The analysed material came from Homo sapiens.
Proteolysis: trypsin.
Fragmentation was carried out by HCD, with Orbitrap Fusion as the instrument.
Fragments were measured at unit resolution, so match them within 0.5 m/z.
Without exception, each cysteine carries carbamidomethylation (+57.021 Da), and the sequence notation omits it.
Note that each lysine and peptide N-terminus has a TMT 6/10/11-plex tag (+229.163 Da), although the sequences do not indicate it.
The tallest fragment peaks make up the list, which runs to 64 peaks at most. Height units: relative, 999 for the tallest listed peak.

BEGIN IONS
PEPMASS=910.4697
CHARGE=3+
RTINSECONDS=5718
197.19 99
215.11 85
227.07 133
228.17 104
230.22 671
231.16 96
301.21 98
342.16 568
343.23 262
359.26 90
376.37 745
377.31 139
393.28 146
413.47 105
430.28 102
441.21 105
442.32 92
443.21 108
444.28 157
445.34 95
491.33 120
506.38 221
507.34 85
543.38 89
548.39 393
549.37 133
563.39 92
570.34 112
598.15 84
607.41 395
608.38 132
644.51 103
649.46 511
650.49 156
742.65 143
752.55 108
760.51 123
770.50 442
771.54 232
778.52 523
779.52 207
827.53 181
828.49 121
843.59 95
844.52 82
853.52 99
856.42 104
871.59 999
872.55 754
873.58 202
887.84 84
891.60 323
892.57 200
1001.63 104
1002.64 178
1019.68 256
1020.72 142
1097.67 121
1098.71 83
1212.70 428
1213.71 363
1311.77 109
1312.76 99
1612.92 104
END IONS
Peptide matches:
- YLTYTPEDVEGNVQLETGDK: 0.99
Modifications: only the fixed ones
Molecular formula: C115[13C]8H191N25[15N]2O42
Theoretical neutral mass: 2728.3849 Da
Precursor mass error: +0.9 ppm
Matched intensity: 63%
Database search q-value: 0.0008
From protein: Cold shock domain-containing protein E1 (CSDE1, O75534)
Protein's organism: Homo sapiens
Observed mass: 2728.387 Da
Specificity: one end was not made by the enzyme
Fragment matches: 376.37 [y1 +K], 491.33 [y2 +D], 548.39 [y3 +G], 649.46 [y4 +T], 778.52 [y5 +E], 891.60 [y6 +L], 1019.68 [y7 +Q], 393.28 [b1 +Y], 506.38 [b2 +L], 607.41 [b3 +T], 770.50 [b4 +Y], 871.59 [b5 +T], 1097.67 [b7 +PE], 1212.70 [b8 +D], 1311.77 [b9 +V], 856.42 [b13(2+)], 359.26 [y1-NH3], 760.51 [y5-H2O], 1001.63 [y7-H2O], 1002.64 [y7-NH3], 752.55 [b4-H2O], 853.52 [b5-H2O], 843.59 [a5], 377.31 [y1 M+1], 507.34 [b2 M+1], 549.37 [y3 M+1], 608.38 [b3 M+1], 650.49 [y4 M+1], 771.54 [b4 M+1], 779.52 [y5 M+1], 892.57 [y6 M+1], 1020.72 [y7 M+1], 1098.71 [b7 M+1], 1213.71 [b8 M+1], 1312.76 [b9 M+1]